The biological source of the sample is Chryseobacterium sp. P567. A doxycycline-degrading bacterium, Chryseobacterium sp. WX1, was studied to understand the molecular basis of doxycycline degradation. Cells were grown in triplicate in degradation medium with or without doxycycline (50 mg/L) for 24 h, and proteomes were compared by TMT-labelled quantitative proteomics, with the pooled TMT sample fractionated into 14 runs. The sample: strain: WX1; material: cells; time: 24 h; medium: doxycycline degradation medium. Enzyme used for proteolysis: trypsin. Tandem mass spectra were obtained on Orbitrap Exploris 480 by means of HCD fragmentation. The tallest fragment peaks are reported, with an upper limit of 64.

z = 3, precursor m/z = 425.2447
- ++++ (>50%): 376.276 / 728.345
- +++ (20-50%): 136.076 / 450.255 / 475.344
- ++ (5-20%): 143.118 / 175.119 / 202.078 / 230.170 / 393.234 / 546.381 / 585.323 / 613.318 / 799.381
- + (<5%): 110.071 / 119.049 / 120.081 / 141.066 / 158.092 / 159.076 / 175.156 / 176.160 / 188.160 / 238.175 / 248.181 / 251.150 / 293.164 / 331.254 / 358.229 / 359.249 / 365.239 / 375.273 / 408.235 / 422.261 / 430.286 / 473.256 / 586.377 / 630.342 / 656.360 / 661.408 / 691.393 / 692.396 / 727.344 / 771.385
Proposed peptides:
  (tmt)-YGYDAVK(tmt) (98%)
Modified residues: a TMT 6/10/11-plex tag on the N-terminus and a TMT 6/10/11-plex tag on K7
Formula: C54[13C]8H94N10[15N]2O16
Matched intensity: 84%
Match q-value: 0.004
Neutral mass: 1272.712 Da
Stretches of unproven order: none
Labelled peaks: 136.076 [imm. Y], 230.170 [tag ion], 238.175 [y2(2+)], 359.249 [y1-NH3], 365.239 [a1], 376.276 [y1], 393.234 [b1], 422.261 [a2], 450.255 [b2], 475.344 [y2], 546.381 [y3], 585.323 [a3], 613.318 [b3], 661.408 [y4], 728.345 [b4], 771.385 [a5], 799.381 [b5]